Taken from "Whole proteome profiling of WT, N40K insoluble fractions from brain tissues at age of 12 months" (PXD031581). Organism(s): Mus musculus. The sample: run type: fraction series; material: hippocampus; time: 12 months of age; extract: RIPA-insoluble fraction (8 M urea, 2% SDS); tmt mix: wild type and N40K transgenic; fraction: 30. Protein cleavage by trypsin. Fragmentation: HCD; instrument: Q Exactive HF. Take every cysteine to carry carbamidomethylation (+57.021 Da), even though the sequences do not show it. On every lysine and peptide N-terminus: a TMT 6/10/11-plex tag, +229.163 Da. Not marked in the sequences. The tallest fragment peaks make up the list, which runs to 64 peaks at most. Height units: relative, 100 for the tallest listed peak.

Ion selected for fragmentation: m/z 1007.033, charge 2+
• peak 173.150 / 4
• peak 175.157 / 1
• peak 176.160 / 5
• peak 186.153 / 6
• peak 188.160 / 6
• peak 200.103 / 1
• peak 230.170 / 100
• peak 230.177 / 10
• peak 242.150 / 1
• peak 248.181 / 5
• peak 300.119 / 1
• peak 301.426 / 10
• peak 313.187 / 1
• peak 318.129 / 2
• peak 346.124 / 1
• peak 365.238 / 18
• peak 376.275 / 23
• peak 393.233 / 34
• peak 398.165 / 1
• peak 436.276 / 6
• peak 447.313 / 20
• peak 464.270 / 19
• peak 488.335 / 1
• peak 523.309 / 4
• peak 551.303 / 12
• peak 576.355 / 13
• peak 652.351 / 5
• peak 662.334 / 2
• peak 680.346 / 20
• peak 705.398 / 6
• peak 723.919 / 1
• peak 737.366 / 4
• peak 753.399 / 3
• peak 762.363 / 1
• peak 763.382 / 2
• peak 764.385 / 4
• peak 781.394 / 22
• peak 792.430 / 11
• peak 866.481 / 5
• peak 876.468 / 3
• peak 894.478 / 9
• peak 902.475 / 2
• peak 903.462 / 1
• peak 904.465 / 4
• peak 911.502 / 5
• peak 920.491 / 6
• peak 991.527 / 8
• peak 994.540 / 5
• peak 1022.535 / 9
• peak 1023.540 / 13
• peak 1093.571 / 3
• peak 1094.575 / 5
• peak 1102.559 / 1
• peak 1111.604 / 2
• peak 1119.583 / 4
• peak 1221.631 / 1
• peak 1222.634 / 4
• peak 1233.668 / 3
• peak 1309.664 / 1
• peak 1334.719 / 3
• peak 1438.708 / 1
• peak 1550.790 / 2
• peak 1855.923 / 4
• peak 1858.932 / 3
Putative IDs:
  YASETLQAQSEEAK | 99%
Mods: only the fixed ones
Calculated mass: 2012.0468 Da
Matched intensity: 78%
Backbone bonds with an ion: 13 of 13
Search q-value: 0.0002
Taxon: Mus musculus
Fragment ions: 230.170 -> cleaved tag, 393.233 -> b1, 376.275 -> y1, 781.394 -> b5, 447.313 -> y2, 680.346 -> b4, 464.270 -> b2, 365.238 -> a1, 576.355 -> y3, 551.303 -> b3, 792.430 -> y5, 894.478 -> b6, 1022.535 -> b7, 991.527 -> y7, 705.398 -> y4, 920.491 -> y6, 436.276 -> a2, 652.351 -> a4, 866.481 -> a6, 994.540 -> a7, 1119.583 -> y8, 523.309 -> a3, 753.399 -> a5, 876.468 -> b6-H2O, 1093.571 -> b8, 763.382 -> b5-H2O, 318.129 -> SET internal, 902.475 -> y6-H2O, 662.334 -> b4-H2O, 1221.631 -> b9, 300.119 -> SET-H2O internal, 903.462 -> y6-NH3, 200.103 -> QA internal, 242.150 -> LQ internal, 346.124 -> SEE internal, 1102.559 -> y8-NH3, 313.187 -> LQA internal